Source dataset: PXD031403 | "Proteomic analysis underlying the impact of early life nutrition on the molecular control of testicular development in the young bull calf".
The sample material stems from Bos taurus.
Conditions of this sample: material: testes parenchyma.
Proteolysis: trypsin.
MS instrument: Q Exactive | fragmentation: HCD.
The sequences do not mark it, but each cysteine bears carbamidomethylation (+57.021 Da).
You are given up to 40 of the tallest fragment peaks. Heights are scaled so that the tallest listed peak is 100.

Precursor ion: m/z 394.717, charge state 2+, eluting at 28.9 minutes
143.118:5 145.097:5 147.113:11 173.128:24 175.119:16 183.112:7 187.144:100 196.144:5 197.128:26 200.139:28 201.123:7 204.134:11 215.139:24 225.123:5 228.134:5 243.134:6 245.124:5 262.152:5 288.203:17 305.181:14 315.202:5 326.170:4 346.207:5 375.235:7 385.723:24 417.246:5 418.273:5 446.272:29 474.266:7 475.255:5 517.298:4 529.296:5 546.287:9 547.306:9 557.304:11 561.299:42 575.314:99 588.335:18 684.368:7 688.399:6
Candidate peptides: {"NLSGELR": "near certain, 98%"}
Monoisotopic mass: 787.4188 Da; Intensity explained: 19%; Cleavages seen: 5 of 6; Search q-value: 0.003; Protein match: Cell division cycle and apoptosis regulator protein 1 (CCAR1, Q17R04); Residues: 1077-1083; Taxon: Bos taurus; Observed mass: 787.419 Da; Stretches of unproven order: N1-L2
Peaks accounted for: 175.119 [y1], 200.139 [a2], 228.134 [b2], 288.203 [y2], 417.246 [y3], 474.266 [y4], 561.299 [y5]